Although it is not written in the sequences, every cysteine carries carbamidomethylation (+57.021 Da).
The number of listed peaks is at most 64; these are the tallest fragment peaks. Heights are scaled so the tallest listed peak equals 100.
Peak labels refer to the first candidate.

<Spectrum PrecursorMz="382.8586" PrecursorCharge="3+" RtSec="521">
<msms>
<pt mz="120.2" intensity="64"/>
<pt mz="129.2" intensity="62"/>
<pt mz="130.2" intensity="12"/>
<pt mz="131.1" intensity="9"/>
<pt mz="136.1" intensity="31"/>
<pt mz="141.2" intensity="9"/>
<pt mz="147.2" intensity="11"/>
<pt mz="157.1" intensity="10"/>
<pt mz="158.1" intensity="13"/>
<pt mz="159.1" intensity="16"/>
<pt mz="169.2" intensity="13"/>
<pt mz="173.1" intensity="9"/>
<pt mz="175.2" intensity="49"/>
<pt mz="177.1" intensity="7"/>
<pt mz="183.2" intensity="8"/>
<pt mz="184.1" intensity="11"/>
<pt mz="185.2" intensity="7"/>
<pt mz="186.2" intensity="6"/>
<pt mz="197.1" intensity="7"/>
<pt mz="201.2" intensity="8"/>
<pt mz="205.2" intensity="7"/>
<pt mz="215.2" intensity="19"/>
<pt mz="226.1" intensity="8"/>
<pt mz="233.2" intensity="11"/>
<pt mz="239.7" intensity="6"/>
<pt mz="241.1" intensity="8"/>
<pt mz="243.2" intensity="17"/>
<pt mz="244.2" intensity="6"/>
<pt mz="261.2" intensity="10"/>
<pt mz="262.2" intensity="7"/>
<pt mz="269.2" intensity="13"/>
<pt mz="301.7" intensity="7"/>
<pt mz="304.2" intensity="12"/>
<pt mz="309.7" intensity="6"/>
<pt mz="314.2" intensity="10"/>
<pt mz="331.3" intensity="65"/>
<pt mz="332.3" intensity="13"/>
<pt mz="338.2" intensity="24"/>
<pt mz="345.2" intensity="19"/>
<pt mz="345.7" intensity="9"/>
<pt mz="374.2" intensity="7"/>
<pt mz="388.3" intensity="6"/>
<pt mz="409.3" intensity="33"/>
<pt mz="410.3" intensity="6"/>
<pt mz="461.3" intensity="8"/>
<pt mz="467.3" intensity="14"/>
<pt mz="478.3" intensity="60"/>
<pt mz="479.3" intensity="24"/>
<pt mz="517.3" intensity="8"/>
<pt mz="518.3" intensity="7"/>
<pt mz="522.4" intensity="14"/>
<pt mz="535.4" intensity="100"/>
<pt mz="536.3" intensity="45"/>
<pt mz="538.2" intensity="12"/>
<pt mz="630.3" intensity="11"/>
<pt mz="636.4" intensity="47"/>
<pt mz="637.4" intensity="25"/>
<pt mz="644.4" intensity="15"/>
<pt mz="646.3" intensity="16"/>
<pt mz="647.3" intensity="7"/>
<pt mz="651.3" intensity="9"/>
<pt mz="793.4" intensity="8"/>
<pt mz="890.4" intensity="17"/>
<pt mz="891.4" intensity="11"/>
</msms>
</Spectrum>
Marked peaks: 175.2 is y1 +R | 338.2 is y2 +Y | 467.3 is y3 +E | 630.3 is y4 +Y | 793.4 is y5 +Y | 890.4 is y6 +P | 538.2 is y8(2+) +GK | 129.2 is b2 +AG | 517.3 is b5 +KPY | 158.1 is y1-17 | 388.3 is y5-18(2+) | 136.1 is immonium Y | 891.4 is y6+i
Candidate: AGKPYYEYR
Probability: 0.99
Not ruled out: none
PTMs: none
Monoisotopic mass: 1145.5506 Da
Cleavages seen: 8 of 8
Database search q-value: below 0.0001
From protein: Methylphosphonate synthase (mpnS, A9A1T2)
Order taken from the database: none

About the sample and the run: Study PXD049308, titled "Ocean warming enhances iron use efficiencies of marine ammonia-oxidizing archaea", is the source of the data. Organism: Nitrosopumilus maritimus SCM1. Sample conditions: strain: SCM1; material: whole cells; medium: trace metal clean medium with 1 mM ammonia. Proteins were cut into peptides with trypsin. Mass spectrometer used: Orbitrap Fusion. MS2 resolution: low (0.5 m/z tolerance).